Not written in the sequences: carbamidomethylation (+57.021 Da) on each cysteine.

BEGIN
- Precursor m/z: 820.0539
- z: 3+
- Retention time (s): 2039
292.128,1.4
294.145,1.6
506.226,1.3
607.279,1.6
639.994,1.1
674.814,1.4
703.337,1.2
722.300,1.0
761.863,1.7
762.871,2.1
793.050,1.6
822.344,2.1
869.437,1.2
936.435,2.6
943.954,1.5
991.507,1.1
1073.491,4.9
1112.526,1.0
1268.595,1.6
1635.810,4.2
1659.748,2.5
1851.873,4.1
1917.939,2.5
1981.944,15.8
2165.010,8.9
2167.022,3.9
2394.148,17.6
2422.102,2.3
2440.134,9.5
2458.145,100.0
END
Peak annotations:
  294.15 y2 +M[Oxidation]K
  506.23 y4 +PD
  607.28 y5 +T
  722.30 y6 +D
  936.44 y8 +LT
  1073.49 y9 +H
  1659.75 y15
  1981.94 y18 +PPK
  2167.02 y20 +AN
  292.13 b2 +YQ
  1112.53 b10
  761.86 b14++
  1635.81 b15 +L
  1851.87 b17 +TD
  2165.01 b20 +TPD
  1917.94 y18-CH4SO
  1268.60 b12-H2O
  2458.15 precursor
Best match: YQANPPKPTDSSVHLTDTPDM[Oxidation]K
Probability: 99%
Could also be: nothing close
Mods: oxidation on M21; Calculated monoisotopic mass: 2457.1482 Da; Backbone bonds with an ion: 11 of 21; Protein match: Heme-binding protein 1 (LOC113095430, A0A6P6P6U7); Order not fixed by the main ion series: Y1-Q2, A3-N4, P5-K7, P8-D10, S11-V13, P19-D20, M21-K22

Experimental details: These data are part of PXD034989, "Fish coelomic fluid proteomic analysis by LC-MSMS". Whole fluids stacked on NuPAGE gel and in-gel trypsin digested; HPLC fractions digested in solution. nanoLC on Aurora C18 column with 120 min (fluids) or 40 min (fractions) gradient, timsTOF Pro PASEF DDA. The peptides come from proteins digested with trypsin. Instrument = timsTOF Pro.